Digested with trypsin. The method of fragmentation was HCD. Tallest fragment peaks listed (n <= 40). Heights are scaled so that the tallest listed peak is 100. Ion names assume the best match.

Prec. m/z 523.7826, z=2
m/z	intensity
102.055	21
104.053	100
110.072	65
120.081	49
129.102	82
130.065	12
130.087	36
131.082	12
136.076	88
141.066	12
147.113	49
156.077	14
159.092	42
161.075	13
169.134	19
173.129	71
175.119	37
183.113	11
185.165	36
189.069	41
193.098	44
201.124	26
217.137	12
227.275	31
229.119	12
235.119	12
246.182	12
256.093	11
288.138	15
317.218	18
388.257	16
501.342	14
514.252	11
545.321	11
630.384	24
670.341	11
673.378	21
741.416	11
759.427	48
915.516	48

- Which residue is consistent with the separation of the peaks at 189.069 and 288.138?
  The gap comes to 99.069. The residue that fits is valine (V), residue mass 99.068.

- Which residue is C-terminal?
  K = lysine.

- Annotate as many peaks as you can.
  104.05 imm(M); 129.10 y1-H2O; 147.11 y1; 915.52 y9; 759.43 y7; 189.07 b2; 130.09 y1-NH3; 630.38 y6; 102.06 imm(E); 317.22 y3; 388.26 y4; 288.14 b3; 501.34 y5; 161.08 a2; 246.18 y2; 741.42 y7-H2O

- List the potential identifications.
  MGVEELAAVK (0.99)

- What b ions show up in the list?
  b2 and b3.

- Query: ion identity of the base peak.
  Peak at m/z 104.053, assigned imm(M): the immonium ion of methionine.

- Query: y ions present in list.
  y1, y2, y3, y4, y5, y6, y7 and y9.